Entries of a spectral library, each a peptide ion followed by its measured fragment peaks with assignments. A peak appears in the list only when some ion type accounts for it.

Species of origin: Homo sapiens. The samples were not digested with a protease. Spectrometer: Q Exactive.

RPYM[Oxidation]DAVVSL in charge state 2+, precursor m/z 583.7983
- 132.102 | 12 "y1"
- 136.076 | 5 "imm. Y"
- 201.123 | 4 "y2-H2O"
- 219.133 | 39 "y2"
- 254.161 | 4 "b2"
- 340.146 | 4 "b5++"
- 679.286 | 13 "b5"
- 750.322 | 49 "b6"
- 785.392 | 11 "b7-CH4SO"
- 821.396 | 17 "a7"
- 849.389 | 100 "b7"
- 884.461 | 19 "b8-CH4SO"
- 920.463 | 24 "a8"
- 948.459 | 63 "b8"
- 1017.477 | 7 "b9-H2O"
- 1035.488 | 14 "b9"
Confidence: 99%

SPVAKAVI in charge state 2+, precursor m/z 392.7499
- 132.102 | 41 "y1"
- 157.097 | 50 "a2"
- 185.092 | 33 "b2"
- 231.170 | 7 "y2"
- 284.160 | 8 "b3"
- 327.203 | 12 "b7++"
- 355.199 | 7 "b4"
- 430.302 | 11 "y4"
- 600.406 | 38 "y6"
- 697.459 | 100 "y7"
Confidence: 98%

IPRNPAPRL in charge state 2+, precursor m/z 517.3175
- 451.769 | 1 "b8++"
- 553.346 | 1 "y5"
- 649.378 | 2 "b6"
- 667.386 | 1 "y6"
- 823.490 | 1 "y7"
- 903.516 | 4 "y8-NH3"
- 920.541 | 26 "y8"
- 1033.621 | 100 "precursor"
Confidence: 99%

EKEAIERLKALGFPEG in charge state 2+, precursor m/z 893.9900
- 227.103 | 8 "internal PE"
- 240.134 | 6 "b2-H2O"
- 302.135 | 62 "y3"
- 449.203 | 5 "y4"
- 619.310 | 3 "y6"
- 690.345 | 3 "y7"
- 856.460 | 8 "b7"
- 1097.630 | 13 "b9"
- 1150.653 | 4 "b10-H2O"
- 1168.670 | 10 "b10"
- 1216.669 | 5 "y11"
- 1253.758 | 3 "a11"
- 1281.754 | 23 "b11"
- 1329.750 | 3 "y12"
- 1338.779 | 9 "b12"
- 1457.845 | 25 "a13"
- 1467.842 | 15 "b13-H2O"
- 1468.828 | 5 "b13-NH3"
- 1485.845 | 100 "b13"
- 1529.837 | 10 "y14"
- 1582.896 | 7 "b14"
- 1657.922 | 3 "y15"
- 1693.923 | 3 "b15-H2O"
Confidence: 99%